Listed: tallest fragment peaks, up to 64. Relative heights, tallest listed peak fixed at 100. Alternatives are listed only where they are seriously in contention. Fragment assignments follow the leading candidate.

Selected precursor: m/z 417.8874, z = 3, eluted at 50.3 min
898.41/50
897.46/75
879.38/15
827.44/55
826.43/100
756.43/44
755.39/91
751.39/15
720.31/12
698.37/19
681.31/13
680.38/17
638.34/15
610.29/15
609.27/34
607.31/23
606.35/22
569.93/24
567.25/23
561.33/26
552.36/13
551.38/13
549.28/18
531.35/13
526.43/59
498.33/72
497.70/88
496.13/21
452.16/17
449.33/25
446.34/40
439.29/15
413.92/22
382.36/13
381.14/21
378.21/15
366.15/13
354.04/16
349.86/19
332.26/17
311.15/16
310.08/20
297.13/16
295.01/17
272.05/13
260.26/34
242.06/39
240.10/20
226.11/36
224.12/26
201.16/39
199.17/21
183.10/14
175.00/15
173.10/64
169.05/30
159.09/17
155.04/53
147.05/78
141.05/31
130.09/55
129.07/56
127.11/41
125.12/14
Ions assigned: y1+ +K (147.05), y2+ +L (260.26), y3+ +W (446.34), y4+ +D (561.33), y5+ +H (698.37), y5++ (349.86), y6+ +G (755.39), y6++ (378.21), y7+ +A (826.43), y7++ (413.92), y8+ +A (897.46), y8++ (449.33), y9++ +P (497.70), y10++ +G (526.43), y11++ +S (569.93), b2+ +LS (201.16), y5-H2O+ (680.38), b2-H2O+ (183.10), a2+ (173.10), b3-H2O+ or b6-H2O++ (240.10), Imm-W (159.09), y6+ 13C (756.43), y7+ 13C (827.44), y8+ 13C (898.41)
Likeliest peptide: LSGPAAGHDWLK, probability 0.99
Molecular formula: C57H86N16O16 | Share of listed intensity explained: 52% | Bond coverage: 11 of 11 | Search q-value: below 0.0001 | Precursor neutral mass: 1250.640 Da | Residues whose order the peaks leave open: none

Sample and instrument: Digestion of the proteins employed trypsin. Instrument = Orbitrap Fusion; fragmentation = HCD. Fragments were measured at unit resolution, so match them within 0.5 m/z.